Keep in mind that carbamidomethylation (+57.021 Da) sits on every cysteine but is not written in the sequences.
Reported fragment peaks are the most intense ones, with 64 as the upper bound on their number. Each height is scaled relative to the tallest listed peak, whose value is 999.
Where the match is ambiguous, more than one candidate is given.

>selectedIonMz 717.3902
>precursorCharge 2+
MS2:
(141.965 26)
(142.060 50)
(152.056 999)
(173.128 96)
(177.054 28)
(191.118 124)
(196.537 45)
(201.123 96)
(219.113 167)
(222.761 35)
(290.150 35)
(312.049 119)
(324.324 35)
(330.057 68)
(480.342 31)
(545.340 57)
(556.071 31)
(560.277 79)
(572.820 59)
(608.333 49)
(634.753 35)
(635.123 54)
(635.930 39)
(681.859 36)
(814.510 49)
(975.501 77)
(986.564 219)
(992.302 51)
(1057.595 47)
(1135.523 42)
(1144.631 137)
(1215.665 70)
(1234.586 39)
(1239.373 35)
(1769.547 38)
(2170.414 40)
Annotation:
ion	m/z
y4	545.340
y7	814.510
y9	986.564
y10	1057.595
y11	1144.631
y11^2	572.820
y12	1215.665
y12^2	608.333
b2	219.113
b3	290.150
a2	191.118
Putative peptide: AFASAGDGLVELRK, 0.99
Modified residues: none
Molecular formula: C63H104N18O20
Calculated monoisotopic mass: 1432.7674 Da
Precursor mass error: -1.1 ppm
Explained intensity: 31%
Bonds covered: 6 of 13
Protein: Mitochondrial prohibitin complex protein 1 (phb-1, Q9BKU4)
Neutral mass: 1432.766 Da
Order not shown by the fragments: A1-F2, G6-D7, G8-V10, E11-K14

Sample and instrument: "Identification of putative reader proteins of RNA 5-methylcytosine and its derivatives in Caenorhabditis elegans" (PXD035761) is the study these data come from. The sample was sourced from Caenorhabditis elegans. Experimental condition: material: whole worm lysate, RNA bait pulldown; time: gravid adult; medium: NGM plates with E. coli HB101. Proteins were digested with trypsin. Data were collected on Q Exactive. Multiply charged fragments may be listed at their singly charged m/z, since the data were charge-deconvoluted.